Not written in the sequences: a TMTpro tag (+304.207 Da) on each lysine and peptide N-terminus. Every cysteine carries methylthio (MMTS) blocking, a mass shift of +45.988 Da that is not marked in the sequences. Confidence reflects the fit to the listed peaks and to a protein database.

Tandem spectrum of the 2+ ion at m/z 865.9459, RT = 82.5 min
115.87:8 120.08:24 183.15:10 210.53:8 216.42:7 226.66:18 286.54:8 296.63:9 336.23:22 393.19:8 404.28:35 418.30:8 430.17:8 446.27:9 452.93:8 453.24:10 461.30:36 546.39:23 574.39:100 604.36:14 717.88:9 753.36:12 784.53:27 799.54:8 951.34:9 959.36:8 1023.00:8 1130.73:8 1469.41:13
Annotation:
m/z 574.39: b3
m/z 461.30: b2
m/z 404.28: b1
m/z 784.53: b5
m/z 120.08: imm F
m/z 546.39: a3
m/z 453.24: internal PIGQG
Sequence: VGLPIGQGGFGCIY (prob. 0.65)
Precursor neutral mass: 1729.877 Da

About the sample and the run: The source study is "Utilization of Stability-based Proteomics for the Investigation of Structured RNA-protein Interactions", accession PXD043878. The sample material stems from Homo sapiens. Sample conditions: strain: LNCaP; material: nuclear lysate. Digestion protease: trypsin. Mass spectrometer: Orbitrap Exploris 480. Fragmentation method: HCD.